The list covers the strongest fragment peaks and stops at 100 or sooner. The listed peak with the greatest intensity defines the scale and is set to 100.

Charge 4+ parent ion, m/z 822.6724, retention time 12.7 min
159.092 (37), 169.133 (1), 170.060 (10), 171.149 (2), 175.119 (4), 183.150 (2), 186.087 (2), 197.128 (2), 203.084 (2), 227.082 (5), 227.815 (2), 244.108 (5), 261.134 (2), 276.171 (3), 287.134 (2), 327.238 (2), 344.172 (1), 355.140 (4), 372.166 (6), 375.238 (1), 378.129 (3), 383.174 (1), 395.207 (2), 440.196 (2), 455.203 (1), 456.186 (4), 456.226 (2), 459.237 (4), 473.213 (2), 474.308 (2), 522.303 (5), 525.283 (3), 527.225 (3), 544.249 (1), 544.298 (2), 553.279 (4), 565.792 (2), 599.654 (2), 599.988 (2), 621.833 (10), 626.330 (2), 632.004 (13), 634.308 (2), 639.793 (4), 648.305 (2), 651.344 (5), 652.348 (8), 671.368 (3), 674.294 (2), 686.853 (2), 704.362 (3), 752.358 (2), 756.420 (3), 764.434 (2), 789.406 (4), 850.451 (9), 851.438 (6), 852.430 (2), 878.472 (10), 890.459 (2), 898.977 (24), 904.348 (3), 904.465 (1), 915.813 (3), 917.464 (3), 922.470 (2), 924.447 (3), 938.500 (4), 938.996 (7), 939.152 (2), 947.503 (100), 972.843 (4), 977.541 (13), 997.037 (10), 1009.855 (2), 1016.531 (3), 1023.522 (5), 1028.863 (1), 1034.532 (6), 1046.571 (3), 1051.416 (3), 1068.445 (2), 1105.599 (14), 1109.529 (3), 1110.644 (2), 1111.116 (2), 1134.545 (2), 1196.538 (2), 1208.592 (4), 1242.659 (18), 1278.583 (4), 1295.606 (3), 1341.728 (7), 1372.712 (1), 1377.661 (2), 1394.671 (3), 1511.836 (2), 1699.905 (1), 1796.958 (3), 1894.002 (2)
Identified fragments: 175.119 = y1; 522.303 = y4; 651.344 = y5; 764.434 = y6; 878.472 = y7; 977.541 = y8; 1105.599 = y9; 1242.659 = y10; 621.833 = y10²⁺; 1341.728 = y11; 671.368 = y11²⁺; 1511.836 = y13; 756.420 = y13²⁺; 1699.905 = y15; 850.451 = y15²⁺; 1796.958 = y16; 898.977 = y16²⁺; 599.654 = y16³⁺; 1894.002 = y17; 947.503 = y17²⁺; 632.004 = y17³⁺; 997.037 = y18²⁺; 1046.571 = y19²⁺; 1372.712 = y24²⁺; 939.152 = y25³⁺; 972.843 = y26³⁺; 1034.532 = y28³⁺; 244.108 = b2; 372.166 = b3; 473.213 = b4; 544.249 = b5; 1068.445 = b9; 1196.538 = b10; 1295.606 = b11; 648.305 = b11²⁺; 1394.671 = b12; 544.298 = y9-H2O²⁺; 890.459 = y16-NH3²⁺; 938.500 = y17-H2O²⁺; 938.996 = y17-NH3²⁺; 355.140 = b3-NH3; 455.203 = b4-H2O; 456.186 = b4-NH3; 527.225 = b5-NH3; 674.294 = b6-NH3; 904.348 = b8-NH3; 1051.416 = b9-NH3; 1278.583 = b11-NH3; 639.793 = b11-NH3²⁺; 344.172 = a3; 169.133 = internal VP-CO; 186.087 = internal GQ; 197.128 = internal VP; 276.171 = internal FK; 287.134 = internal GQT; 327.238 = internal KVV; 375.238 = internal FKV; 378.129 = internal FDD; 383.174 = internal PPGM; 440.196 = internal PPGMG; 456.226 = internal PGMGI; 474.308 = internal FKVV; 553.279 = internal PPGMGI; 159.092 = imm W; 599.988 = y16³⁺+i
Proposed sequence: WGQTAFDDFKVVPPGMGIVHQVNIEYLAR (very high)
PTMs: none | Calculated monoisotopic mass: 3286.6597 Da | Precursor mass error: +0.2 ppm | Intensity explained: 80% | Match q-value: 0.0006 | Observed mass: 3286.660 Da | Stretches of unproven order: F6-F9, G15-M16, G17-I18, Y26-A28

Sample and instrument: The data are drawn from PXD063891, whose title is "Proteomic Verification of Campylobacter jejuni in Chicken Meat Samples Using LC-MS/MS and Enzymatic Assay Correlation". Proteolysis was carried out with trypsin. The instrument in this experiment was Orbitrap Exploris 240.